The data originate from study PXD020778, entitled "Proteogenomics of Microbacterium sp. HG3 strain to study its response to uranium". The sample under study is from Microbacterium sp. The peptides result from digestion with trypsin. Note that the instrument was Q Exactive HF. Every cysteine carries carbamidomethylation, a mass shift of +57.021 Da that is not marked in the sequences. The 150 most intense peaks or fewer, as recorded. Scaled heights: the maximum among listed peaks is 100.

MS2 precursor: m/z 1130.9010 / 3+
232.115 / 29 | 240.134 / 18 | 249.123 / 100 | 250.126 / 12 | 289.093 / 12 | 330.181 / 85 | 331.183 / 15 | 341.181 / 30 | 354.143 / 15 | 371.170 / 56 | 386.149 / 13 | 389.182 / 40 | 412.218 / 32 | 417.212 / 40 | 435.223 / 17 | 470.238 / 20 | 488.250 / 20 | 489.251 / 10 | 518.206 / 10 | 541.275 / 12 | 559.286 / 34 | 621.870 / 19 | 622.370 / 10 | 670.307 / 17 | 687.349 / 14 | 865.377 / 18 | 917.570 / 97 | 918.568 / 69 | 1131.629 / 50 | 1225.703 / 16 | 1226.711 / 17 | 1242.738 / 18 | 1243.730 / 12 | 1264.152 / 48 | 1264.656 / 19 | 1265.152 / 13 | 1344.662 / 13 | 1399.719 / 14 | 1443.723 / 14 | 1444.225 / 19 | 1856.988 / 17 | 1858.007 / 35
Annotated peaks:
249.123	b2
917.570	y8
330.181	b3-H2O
918.568	y8 iso1
417.212	b4-H2O
559.286	b6-H2O
488.250	b5-H2O
621.870	y11^2
1242.738	y11
865.377	b8
670.307	int. PQISED
1856.988	y16
1226.711	y11-NH3 iso1
435.223	b4
1225.703	y11-NH3
331.183	b3-H2O iso1
687.349	b7-H2O
386.149	int. QCP
250.126	b2 iso1
622.370	y11^2 iso1
489.251	b5-H2O iso1
Rank 1: FTVSAAQCPQISEDWEEAVPLDVILFGGRR
Probability correct: 0.60